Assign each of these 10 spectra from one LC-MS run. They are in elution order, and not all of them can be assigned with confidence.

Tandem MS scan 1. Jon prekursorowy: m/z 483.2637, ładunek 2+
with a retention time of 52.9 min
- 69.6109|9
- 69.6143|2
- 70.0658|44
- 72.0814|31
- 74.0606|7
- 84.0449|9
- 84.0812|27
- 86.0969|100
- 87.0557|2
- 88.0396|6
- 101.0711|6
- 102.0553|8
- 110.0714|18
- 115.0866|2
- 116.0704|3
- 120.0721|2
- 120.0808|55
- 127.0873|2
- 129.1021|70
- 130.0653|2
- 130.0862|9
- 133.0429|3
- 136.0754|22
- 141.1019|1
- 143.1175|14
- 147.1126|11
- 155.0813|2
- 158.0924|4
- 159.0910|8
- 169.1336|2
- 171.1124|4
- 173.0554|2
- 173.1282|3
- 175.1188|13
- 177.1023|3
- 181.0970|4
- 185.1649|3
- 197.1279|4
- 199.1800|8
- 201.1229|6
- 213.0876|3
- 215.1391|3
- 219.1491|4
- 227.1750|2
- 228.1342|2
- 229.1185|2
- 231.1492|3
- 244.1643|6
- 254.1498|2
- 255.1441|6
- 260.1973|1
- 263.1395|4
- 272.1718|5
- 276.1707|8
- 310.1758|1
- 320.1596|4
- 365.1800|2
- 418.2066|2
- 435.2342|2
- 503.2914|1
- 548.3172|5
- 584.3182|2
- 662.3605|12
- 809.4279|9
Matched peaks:
175.1188 y(1) +R
272.1718 y(2) +P
435.2342 y(3) +Y
548.3172 y(4) +L
662.3605 y(5) +N
809.4279 y(6) +F
418.2066 b(3) +(cam)-VFN
158.0924 y(1)-17
255.1441 y(2)-17
129.1021 a(1)
276.1707 a(2)
228.1342 int NL
70.0658 immonium P
72.0814 immonium V
86.0969 immonium L/I
87.0557 immonium N
120.0808 immonium F
136.0754 immonium Y
Proposed sequence: (cam)-VFNLYPR
Certainty: 75%
Also possible: other, 25%

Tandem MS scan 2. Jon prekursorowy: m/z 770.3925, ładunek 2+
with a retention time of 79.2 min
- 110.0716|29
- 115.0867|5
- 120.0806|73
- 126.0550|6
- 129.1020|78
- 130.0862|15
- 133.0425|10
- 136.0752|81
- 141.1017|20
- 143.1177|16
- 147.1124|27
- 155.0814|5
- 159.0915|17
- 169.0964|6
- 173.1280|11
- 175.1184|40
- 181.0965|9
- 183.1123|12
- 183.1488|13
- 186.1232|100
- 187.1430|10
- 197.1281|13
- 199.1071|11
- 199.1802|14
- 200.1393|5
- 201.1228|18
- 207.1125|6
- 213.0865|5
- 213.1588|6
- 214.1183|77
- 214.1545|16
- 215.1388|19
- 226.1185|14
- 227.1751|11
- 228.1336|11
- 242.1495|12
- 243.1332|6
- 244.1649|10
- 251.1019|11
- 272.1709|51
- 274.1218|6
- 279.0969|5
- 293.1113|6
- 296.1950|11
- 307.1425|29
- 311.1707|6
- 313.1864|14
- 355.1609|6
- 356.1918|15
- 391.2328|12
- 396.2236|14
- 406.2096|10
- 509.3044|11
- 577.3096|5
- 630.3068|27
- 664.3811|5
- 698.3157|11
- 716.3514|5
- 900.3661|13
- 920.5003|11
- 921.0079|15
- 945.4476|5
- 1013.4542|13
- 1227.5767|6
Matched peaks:
147.1124 y(1) +K
307.1425 y(2) +C(cam)
406.2096 y(3) +V
698.3157 y(5) +YE
900.3661 y(7) +SD
1013.4542 y(8) +L
1227.5767 y(10) +TL
214.1183 b(2) +(cam)-GV
313.1864 b(3) +V
129.1020 y(1)-18
130.0862 y(1)-17
396.2236 b(4)-18
509.3044 b(5)-18
186.1232 a(2)
133.0425 immonium C(cam)
136.0752 immonium Y
Proposed sequence: (cam)-GVVTLLSDYEVC(cam)K
Certainty: 70%
Also possible: other, 30%

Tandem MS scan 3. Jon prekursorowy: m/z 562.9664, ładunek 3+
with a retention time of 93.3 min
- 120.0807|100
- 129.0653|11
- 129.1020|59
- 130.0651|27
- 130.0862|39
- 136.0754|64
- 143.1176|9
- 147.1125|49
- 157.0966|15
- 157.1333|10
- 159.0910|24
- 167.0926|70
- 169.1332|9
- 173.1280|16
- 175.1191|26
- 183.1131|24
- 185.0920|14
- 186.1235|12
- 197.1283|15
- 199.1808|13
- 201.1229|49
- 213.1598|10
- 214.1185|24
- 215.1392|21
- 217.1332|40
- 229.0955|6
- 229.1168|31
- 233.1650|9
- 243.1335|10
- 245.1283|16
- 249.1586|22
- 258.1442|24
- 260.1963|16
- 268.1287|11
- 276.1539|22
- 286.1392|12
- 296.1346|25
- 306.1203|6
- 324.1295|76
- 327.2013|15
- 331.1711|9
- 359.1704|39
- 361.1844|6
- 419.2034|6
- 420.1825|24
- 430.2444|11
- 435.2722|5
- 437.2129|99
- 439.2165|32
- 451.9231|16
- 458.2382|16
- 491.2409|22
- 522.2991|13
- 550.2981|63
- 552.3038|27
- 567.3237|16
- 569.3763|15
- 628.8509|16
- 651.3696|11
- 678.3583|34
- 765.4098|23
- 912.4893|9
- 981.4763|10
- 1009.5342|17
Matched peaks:
147.1125 y(1) +K
276.1539 y(2) +E
439.2165 y(3) +Y
552.3038 y(4) +L
651.3696 y(5) +V
765.4098 y(6) +N
912.4893 y(7) +F
1009.5342 y(8) +P
324.1295 b(2) +(cam)-HE
437.2129 b(3) +L
550.2981 b(4) +L
678.3583 b(5) +Q
129.1020 y(1)-18
130.0862 y(1)-17
258.1442 y(2)-18
306.1203 b(2)-18
419.2034 b(3)-18
331.1711 b(5)-17^2+
167.0926 a(1)
296.1346 a(2)
522.2991 a(4)
186.1235 int NV-28
213.1598 int VL
214.1185 int NV
215.1392 int EL-28
217.1332 int PF-28
243.1335 int EL
245.1283 int PF
327.2013 int NVL
359.1704 int PFN
361.1844 int FNV
458.2382 int PFNV
120.0807 immonium F
136.0754 immonium Y
Proposed sequence: (cam)-HELLQPFNVLYEK
Certainty: 70%
Also possible: other, 30%

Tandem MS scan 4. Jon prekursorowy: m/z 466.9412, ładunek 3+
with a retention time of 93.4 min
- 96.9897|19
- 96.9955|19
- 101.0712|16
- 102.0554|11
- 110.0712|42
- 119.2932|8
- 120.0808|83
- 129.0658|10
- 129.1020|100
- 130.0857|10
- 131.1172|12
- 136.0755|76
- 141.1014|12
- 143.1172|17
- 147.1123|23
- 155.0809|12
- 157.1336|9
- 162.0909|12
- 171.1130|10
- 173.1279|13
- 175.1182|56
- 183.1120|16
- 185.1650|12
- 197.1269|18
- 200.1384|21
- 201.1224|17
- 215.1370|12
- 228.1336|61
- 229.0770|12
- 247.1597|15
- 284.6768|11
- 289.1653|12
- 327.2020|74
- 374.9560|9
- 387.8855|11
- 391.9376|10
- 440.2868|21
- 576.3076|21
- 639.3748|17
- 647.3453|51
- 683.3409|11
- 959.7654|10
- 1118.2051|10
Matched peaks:
175.1182 y(1) +R
576.3076 y(5)
647.3453 y(6) +A
228.1336 b(2) +(cam)-VA
327.2020 b(3) +V
440.2868 b(4) +L
639.3748 b(6) +QA
129.1020 a(1)
200.1384 a(2)
143.1172 int AV-28
171.1130 int AV
173.1279 int TV-28
183.1120 int TV-18
201.1224 int TV
101.0712 immonium Q
Proposed sequence: (cam)-VAVLQALASTVNR
Certainty: 70%
Also possible: other, 30%

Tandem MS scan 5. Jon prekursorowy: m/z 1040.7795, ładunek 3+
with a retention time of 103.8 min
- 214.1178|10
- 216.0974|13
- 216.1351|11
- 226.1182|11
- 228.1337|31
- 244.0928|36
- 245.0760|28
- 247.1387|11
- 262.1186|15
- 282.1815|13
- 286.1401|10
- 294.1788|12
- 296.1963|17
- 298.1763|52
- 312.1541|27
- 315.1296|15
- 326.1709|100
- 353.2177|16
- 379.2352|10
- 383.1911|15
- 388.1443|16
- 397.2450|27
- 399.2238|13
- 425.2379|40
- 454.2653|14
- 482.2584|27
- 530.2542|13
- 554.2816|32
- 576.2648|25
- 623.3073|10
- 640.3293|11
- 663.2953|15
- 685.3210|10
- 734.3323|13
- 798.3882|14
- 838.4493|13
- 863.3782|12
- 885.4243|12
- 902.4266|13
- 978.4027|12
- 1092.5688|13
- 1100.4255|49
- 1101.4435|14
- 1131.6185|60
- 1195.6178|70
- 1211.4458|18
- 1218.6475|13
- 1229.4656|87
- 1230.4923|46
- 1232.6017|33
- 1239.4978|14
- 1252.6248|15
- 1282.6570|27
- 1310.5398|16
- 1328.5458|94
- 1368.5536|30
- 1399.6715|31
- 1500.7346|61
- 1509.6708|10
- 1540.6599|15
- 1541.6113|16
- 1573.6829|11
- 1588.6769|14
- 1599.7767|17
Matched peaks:
576.2648 y(5)
663.2953 y(6) +S
734.3323 y(7) +A
863.3782 y(8) +E
978.4027 y(9) +D
1239.4978 y(11) +NF
1368.5536 y(12) +E
282.1815 b(3) +APL
353.2177 b(4) +A
454.2653 b(5) +T
640.3293 b(7) +GE
1100.4255 b(11)
1229.4656 b(12) +E
1328.5458 b(13) +V
315.1296 y(3)-18
1310.5398 b(13)-18
312.1541 int VPD
326.1709 int EVP
425.2379 int VPDL
554.2816 int PDLVE
Proposed sequence: APLATGEDDDDEVPDLVENFDEASKN(deam)EAN
Certainty: 70%
Also possible: APLATGEDDDDEVPDLVENFDEASKNEAN(deam), 25%
Too few site-determining ions to place the modification firmly.

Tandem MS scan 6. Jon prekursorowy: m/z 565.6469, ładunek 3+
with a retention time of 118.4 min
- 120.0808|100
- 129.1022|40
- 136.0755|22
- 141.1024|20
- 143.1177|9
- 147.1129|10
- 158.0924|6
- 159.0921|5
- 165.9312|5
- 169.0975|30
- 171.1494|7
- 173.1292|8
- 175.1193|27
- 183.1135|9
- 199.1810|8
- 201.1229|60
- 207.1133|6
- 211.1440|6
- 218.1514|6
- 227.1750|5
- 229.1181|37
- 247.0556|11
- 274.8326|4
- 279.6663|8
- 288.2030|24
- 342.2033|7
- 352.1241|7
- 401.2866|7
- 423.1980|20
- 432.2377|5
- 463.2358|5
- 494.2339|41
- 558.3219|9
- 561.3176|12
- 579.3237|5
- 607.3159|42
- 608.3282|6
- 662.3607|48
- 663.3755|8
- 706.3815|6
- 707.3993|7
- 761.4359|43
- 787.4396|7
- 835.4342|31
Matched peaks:
175.1193 y(1) +R
288.2030 y(2) +L
401.2866 y(3) +L
561.3176 y(4) +C(cam)
662.3607 y(5) +T
761.4359 y(6) +V
423.1980 b(3) +(cam)-LHD
494.2339 b(4) +A
607.3159 b(5) +I
706.3815 b(6) +V
835.4342 b(7) +E
158.0924 y(1)-17
143.1177 a(1)
579.3237 a(5)
173.1292 int VT-28
183.1135 int VT-18
199.1810 int LL-28
201.1229 int VT
227.1750 int LL
229.1181 int VE
342.2033 int IVE
Proposed sequence: (cam)-LHDAIVEVVTC(cam)LLR
Certainty: 70%
Also possible: other, 30%

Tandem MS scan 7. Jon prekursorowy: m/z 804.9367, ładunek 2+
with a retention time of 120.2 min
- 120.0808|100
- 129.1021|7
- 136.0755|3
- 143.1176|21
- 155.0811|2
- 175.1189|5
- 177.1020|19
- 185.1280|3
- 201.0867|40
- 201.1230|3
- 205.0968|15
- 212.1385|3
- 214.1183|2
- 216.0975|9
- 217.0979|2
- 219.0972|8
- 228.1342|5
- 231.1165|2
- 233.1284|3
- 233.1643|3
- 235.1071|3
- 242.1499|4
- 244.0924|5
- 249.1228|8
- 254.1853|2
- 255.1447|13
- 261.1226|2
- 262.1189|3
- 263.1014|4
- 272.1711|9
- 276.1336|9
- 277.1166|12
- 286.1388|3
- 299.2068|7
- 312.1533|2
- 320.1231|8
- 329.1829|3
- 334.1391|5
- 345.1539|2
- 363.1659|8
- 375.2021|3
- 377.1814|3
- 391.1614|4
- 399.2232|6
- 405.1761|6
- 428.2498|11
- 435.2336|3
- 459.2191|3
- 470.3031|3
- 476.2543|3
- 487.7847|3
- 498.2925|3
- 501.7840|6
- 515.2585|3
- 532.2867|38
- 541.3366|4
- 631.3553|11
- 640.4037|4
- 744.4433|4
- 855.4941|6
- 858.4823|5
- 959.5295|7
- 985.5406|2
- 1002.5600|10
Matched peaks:
219.0972 y(2) +EA
299.2068 b(2) +(cam)-LK
428.2498 b(3) +E
541.3366 b(4) +I
640.4037 b(5) +V
855.4941 b(7) +TN
1002.5600 b(8) +F
501.7840 b(8)^2+
201.0867 y(2)-18
405.1761 y(4)-18
985.5406 b(8)-17
143.1176 a(1)
177.1020 int GF-28
185.1280 int LA
201.1230 int VT
205.0968 int GF
216.0975 int TN
242.1499 int LAG
249.1228 int FE-28
262.1189 int NF
276.1336 int AGF
277.1166 int FE
334.1391 int GFE
345.1539 int TNF-18
363.1659 int TNF
375.2021 int NFL
120.0808 immonium F
Proposed sequence: (cam)-LKEIVTNFLAGFEA
Certainty: 70%
Also possible: other, 30%

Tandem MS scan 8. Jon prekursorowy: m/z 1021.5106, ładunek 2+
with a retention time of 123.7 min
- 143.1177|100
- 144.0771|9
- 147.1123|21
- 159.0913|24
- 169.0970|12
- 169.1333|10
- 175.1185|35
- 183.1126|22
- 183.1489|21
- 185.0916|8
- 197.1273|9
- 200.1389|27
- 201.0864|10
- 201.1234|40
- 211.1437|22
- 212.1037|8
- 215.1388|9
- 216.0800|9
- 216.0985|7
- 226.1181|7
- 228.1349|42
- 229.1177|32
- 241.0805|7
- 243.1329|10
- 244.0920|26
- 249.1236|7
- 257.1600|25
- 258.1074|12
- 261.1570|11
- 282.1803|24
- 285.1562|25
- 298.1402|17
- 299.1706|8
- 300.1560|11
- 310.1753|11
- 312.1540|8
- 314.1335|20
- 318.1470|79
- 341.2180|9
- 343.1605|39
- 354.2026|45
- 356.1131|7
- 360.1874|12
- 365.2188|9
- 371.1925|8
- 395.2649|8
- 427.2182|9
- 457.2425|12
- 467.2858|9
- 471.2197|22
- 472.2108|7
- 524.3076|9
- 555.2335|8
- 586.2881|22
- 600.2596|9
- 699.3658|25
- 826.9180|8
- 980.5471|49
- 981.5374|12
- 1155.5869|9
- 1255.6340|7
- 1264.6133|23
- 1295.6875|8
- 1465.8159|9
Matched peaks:
147.1123 y(1) +K
310.1753 y(2) +Y
457.2425 y(3) +F
586.2881 y(4) +E
699.3658 y(5) +L
980.5471 y(8) +PAL
1295.6875 y(11) +DSL
228.1349 b(2) +(cam)-IG
343.1605 b(3) +D
471.2197 b(4) +Q
600.2596 b(5) +E
143.1177 a(1)
200.1389 a(2)
282.1803 int LPA
395.2649 int LPAL
524.3076 int PALLE
Proposed sequence: (cam)-IGDQEFDSLPALLEFYK
Certainty: 75%
Also possible: other, 25%

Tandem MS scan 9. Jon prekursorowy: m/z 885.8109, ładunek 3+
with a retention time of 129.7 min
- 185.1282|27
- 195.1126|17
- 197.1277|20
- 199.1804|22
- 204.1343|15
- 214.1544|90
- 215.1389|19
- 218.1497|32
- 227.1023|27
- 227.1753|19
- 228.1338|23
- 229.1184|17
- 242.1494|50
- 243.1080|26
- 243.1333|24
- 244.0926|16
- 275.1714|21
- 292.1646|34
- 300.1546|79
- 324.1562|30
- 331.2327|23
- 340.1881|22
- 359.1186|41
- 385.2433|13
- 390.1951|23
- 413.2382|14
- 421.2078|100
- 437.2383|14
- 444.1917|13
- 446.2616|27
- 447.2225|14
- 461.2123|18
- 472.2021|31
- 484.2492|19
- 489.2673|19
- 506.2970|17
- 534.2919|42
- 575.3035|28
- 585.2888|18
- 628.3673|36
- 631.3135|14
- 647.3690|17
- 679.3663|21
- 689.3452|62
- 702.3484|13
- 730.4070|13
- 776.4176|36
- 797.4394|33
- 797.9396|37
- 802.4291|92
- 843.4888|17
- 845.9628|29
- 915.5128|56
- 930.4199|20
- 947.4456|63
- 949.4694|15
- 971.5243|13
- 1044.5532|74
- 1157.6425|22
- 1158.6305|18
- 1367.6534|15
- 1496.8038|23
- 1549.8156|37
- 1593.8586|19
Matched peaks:
204.1343 y(2) +GK
275.1714 y(3) +A
390.1951 y(4) +D
489.2673 y(5) +V
730.4070 y(7) +QL
843.4888 y(8) +L
1549.8156 y(14)
242.1494 b(2) +(cam)-LA
484.2492 b(4) +NQ
631.3135 b(5) +F
702.3484 b(6) +A
413.2382 y(8)-18^2+
797.4394 b(7)-18
214.1544 a(2)
Proposed sequence: (cam)-LANQFAIYKPVTDFFLQLVDAGK
Certainty: 75%
Also possible: other, 25%

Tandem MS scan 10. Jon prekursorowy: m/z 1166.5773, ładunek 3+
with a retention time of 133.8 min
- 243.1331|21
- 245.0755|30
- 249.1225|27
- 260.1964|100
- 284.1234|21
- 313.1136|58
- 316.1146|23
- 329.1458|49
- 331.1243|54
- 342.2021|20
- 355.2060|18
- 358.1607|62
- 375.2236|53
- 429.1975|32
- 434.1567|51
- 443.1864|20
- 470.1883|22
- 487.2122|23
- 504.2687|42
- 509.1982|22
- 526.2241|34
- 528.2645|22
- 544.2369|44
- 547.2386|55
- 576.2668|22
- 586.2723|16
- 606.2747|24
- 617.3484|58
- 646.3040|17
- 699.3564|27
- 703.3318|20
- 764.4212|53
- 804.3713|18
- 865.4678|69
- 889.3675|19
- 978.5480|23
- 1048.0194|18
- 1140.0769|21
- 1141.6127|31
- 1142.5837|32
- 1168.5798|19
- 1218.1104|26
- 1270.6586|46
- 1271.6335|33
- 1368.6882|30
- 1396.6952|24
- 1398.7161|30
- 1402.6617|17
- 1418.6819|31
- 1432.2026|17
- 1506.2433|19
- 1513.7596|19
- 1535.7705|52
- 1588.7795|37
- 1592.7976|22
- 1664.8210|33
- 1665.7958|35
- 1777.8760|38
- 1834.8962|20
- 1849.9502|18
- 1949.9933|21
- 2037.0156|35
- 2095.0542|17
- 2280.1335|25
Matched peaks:
699.3564 y(12)^2+
2095.0542 y(18)
1048.0194 y(18)^2+
576.2668 y(10)-17^2+
1665.7958 b(30)-18^2+
Proposed sequence: SEVPEDLAGFIELFQTPSHTKESMTNEKTTK with an M+3 precursor
Certainty: 35%
Also possible: IIDEDEEVEADRNVNHLPSLVLSDTM(ox)KTGLK with an M+1 precursor, 5%; other, 60%
More than one peptide fits the precursor and some of the fragments.

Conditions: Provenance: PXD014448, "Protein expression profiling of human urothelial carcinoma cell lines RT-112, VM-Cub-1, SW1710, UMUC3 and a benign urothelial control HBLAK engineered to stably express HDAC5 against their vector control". Biological source: Homo sapiens. The study examines how stable lentiviral overexpression of HDAC5 changes the proteome of four urothelial carcinoma cell lines (RT112, VM-Cub-1, SW1710, UM-UC-3), each compared with its vector-only control. A benign immortalized urothelial cell line (HBLAK) with vector only was included as a non-cancerous reference. Recorded for this sample: strain: UM-UC-3; material: cultured cells; genotype: HDAC5 overexpression (lentiviral); health: urothelial carcinoma; medium: DMEM GlutaMAX with 10% fetal calf serum. Peptides were generated by digestion with trypsin. These are HCD spectra acquired on Q Exactive.